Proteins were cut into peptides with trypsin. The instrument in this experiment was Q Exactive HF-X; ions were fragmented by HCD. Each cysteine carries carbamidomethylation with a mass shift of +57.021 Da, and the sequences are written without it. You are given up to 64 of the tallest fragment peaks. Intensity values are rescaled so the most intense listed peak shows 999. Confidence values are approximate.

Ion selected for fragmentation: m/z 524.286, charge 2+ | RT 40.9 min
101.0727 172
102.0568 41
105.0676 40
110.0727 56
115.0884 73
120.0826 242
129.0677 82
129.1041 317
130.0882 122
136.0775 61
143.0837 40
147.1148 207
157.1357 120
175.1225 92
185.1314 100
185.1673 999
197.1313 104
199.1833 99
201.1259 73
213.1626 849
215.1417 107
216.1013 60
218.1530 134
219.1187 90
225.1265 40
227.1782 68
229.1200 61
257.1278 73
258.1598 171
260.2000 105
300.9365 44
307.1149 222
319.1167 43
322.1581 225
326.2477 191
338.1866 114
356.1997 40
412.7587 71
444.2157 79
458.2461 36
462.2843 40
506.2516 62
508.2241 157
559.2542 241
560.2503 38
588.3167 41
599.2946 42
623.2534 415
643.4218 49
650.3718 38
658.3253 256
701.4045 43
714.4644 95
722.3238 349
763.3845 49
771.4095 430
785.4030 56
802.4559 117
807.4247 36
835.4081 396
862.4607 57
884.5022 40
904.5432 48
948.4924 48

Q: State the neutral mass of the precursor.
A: Mass (neutral) 1046.557 Da, computed as (m/z − 1.00728) × 2.

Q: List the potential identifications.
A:
1) VLLVDADM(ox)R, probability 99%

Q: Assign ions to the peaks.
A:
| m/z | ion |
|---|---|
| 175.1225 | y1 |
| 185.1673 | a2 |
| 199.1833 | internal LL-CO |
| 213.1626 | b2 |
| 227.1782 | internal LL |
| 258.1598 | y2-CH4SO |
| 322.1581 | y2 |
| 326.2477 | b3 |
| 508.2241 | y4 |
| 559.2542 | y5-CH4SO |
| 623.2534 | y5 |
| 658.3253 | y6-CH4SO |
| 722.3238 | y6 |
| 771.4095 | y7-CH4SO |
| 835.4081 | y7 |
| 948.4924 | y8 |